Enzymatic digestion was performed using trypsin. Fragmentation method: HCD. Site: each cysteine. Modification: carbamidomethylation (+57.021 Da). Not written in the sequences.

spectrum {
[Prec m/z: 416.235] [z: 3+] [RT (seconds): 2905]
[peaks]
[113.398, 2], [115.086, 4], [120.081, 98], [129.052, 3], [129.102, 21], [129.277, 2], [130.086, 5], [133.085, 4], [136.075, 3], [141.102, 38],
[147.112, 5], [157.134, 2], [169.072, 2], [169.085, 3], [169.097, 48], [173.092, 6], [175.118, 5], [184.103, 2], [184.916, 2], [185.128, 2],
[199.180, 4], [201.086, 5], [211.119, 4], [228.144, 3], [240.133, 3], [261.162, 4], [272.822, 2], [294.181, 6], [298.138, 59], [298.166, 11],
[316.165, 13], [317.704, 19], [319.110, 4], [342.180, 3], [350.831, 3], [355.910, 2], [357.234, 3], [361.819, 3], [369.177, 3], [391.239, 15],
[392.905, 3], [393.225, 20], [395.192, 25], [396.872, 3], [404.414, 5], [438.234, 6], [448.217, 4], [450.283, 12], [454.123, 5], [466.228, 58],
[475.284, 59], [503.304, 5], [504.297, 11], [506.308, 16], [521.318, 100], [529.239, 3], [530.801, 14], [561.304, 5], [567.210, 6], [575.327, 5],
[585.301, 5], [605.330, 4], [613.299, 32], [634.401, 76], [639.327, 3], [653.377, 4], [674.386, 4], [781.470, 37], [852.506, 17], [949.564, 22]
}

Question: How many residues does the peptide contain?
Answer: 11 amino acid residues.

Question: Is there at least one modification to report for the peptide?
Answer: No modifications to list.

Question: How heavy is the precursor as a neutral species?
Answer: Neutral mass = 3 × (m/z − 1.00728) = 1245.683 Da.

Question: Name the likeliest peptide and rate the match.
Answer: PAEPAFLARFK
Est. probability: 99%

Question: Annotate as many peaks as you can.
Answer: [(120.081, "immonium F"), (129.102, "y1-H2O"), (130.086, "y1-NH3"), (141.102, "a2"), (147.112, "y1"), (157.134, "internal LA-CO"), (169.097, "b2"), (173.092, "internal AE-CO"), (185.128, "internal LA"), (201.086, "internal AE"), (228.144, "internal AR"), (261.162, "y4^2"), (294.181, "y2"), (298.138, "b3"), (316.165, "internal PAF"), (317.704, "y5^2"), (369.177, "internal AEPA"), (391.239, "y6^2"), (395.192, "b4"), (438.234, "a5"), (448.217, "b5-H2O"), (450.283, "y3"), (466.228, "b5"), (475.284, "y8^2"), (504.297, "y4-NH3"), (521.318, "y4"), (530.801, "y9-H2O^2"), (575.327, "y10^2"), (585.301, "a6"), (613.299, "b6"), (634.401, "y5"), (781.470, "y6"), (852.506, "y7"), (949.564, "y8")]

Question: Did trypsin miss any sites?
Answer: Yes: after R9 (1 in all).

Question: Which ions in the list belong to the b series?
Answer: b2, b3, b4, b5 and b6.